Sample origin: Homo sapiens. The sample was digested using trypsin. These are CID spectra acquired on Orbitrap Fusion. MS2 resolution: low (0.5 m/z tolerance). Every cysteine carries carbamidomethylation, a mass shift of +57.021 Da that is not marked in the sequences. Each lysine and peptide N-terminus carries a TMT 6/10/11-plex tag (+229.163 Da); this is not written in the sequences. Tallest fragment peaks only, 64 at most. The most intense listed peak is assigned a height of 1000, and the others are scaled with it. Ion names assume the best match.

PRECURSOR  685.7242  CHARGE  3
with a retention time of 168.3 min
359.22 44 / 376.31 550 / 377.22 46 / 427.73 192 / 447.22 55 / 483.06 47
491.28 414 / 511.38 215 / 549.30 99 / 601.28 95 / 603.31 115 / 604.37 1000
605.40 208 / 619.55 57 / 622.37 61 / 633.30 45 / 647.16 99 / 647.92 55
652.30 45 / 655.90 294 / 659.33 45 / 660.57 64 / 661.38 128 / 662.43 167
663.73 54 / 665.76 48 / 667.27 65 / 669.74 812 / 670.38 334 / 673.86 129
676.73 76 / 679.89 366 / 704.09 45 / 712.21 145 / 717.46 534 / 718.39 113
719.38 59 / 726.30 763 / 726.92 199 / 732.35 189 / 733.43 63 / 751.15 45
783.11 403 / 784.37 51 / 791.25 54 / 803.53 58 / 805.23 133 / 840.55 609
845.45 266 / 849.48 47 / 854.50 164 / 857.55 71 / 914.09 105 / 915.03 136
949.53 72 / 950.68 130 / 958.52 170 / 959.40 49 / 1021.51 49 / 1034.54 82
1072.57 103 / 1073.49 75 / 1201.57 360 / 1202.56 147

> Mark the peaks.
y1 +K = 376.31, y2 +D = 491.28, y3 +L = 604.37, y4 +L = 717.46, y5 +H = 854.50, y5^2 = 427.73, y7^2 +NE = 549.30, y9^2 +IL = 662.43, b3 +EIM = 603.31, b4 +E = 732.35, b5 +I = 845.45, b6 +L = 958.52, b7 +N = 1072.57, b8 +E = 1201.57, b8^2 = 601.28, b9^2 +H = 669.74, b10^2 +L = 726.30, b11^2 +L = 783.11, b12^2 +D = 840.55, precursor-H2O^3 = 679.89, y1 13C = 377.22, y3 13C = 605.40, y4 13C = 718.39, b4 13C = 733.43, b6 13C = 959.40, b7 13C = 1073.49, b8 13C = 1202.56

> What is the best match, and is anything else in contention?
EIMEILNEHLLDK
Confidence: confident, 99%
Lower-ranked matches: none

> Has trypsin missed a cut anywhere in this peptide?
There are none.

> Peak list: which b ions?
b3, b4, b5, b6, b7, b8, b9, b10, b11 and b12.